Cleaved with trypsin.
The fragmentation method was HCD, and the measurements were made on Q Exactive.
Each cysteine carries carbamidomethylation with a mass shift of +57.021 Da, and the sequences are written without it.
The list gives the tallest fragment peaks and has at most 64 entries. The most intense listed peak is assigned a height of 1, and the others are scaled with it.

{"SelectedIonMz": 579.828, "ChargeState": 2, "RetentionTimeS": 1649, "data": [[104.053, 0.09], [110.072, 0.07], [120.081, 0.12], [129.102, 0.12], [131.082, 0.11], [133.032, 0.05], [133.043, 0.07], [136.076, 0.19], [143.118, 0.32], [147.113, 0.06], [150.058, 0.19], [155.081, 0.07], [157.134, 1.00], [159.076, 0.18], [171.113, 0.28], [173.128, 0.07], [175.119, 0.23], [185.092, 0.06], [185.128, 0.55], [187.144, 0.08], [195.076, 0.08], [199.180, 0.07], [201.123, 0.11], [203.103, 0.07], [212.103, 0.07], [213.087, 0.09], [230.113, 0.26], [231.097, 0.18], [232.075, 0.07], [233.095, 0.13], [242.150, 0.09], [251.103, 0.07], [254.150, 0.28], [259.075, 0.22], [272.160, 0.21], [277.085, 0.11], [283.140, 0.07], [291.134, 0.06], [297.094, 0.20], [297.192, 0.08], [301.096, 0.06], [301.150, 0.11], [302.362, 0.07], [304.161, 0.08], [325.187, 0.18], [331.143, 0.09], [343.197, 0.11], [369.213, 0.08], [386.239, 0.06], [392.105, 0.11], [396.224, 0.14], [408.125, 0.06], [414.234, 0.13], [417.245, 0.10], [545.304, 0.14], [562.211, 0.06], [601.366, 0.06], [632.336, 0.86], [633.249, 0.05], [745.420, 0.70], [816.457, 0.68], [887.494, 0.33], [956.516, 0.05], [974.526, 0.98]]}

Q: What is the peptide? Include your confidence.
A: ALSAALSQIER
ID confidence: 99%

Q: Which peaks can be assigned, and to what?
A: 157.134 (a2); 974.526 (y9); 632.336 (y5); 745.420 (y6); 816.457 (y7); 185.128 (b2); 887.494 (y8); 254.150 (b3-H2O); 230.113 (internal-SAA); 175.119 (y1); 272.160 (b3); 325.187 (b4-H2O); 159.076 (internal-SA); 545.304 (y4); 396.224 (b5-H2O); 414.234 (b5); 131.082 (internal-SA-CO); 343.197 (b4); 201.123 (internal-LS); 417.245 (y3); 242.150 (internal-QI); 304.161 (y2); 212.103 (internal-SAA-H2O); 173.128 (internal-LS-CO); 386.239 (a5); 956.516 (y9-H2O)

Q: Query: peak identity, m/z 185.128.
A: The peak at m/z 185.128 is b2: the first 2 residues (AL), charge 1+.

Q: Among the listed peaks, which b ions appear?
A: b2, b3, b4 and b5.

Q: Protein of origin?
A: Protein RecA (recA, Q5ZUJ7), residues 8 to 18.